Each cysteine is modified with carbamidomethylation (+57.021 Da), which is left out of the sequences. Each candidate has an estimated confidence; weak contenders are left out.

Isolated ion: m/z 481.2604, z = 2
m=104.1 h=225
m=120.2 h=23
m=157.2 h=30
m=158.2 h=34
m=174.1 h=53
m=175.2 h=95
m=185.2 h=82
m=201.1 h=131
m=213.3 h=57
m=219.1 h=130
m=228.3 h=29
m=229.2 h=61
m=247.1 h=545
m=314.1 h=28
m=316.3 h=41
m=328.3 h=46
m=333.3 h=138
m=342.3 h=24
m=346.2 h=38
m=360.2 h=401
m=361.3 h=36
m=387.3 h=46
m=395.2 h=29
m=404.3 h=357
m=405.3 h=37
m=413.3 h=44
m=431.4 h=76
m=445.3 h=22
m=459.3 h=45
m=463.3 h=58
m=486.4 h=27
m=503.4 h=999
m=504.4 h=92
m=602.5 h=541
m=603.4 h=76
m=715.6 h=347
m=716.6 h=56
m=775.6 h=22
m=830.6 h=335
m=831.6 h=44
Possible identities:
1. MDLVVAGTR (0.99)
Modifications: none
Elemental formula: C40H72N12O13S
Calculated mass: 960.5063 Da
Intensity explained: 84%
Bonds covered: 7 of 8
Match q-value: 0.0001
Taxon: Deinococcus radiodurans
Measured neutral mass: 960.506 Da
What each peak is: 157.2 -> y1-H2O, 158.2 -> y1-NH3, 175.2 -> y1, 219.1 -> a2, 229.2 -> b2-H2O, 247.1 -> b2, 316.3 -> y3-NH3, 333.3 -> y3, 342.3 -> b3-H2O, 360.2 -> b3, 361.3 -> b3+i, 387.3 -> y4-NH3, 404.3 -> y4, 405.3 -> y4+i, 431.4 -> a4, 459.3 -> b4, 486.4 -> y5-NH3, 503.4 -> y5, 504.4 -> y5+i, 602.5 -> y6, 603.4 -> y6+i, 715.6 -> y7, 716.6 -> y7+i, 830.6 -> y8, 831.6 -> y8+i

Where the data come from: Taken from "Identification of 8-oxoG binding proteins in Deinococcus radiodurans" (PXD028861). The biological material was derived from Deinococcus radiodurans R1 = ATCC 13939 = DSM 20539. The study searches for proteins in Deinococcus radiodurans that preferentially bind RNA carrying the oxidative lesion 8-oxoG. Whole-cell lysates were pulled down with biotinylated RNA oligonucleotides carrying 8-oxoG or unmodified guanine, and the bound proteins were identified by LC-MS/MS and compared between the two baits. Sample conditions: strain: R1 (ATCC 13939); material: whole-cell lysate; genotype: wild type; treatment: 8-oxoG-modified RNA bait; medium: TGY; time: harvested at OD600 0.8; extract: RNA affinity pull-down eluate. Digest: trypsin. Ion dissociation was performed by HCD. Fragment tolerance: 0.5 m/z.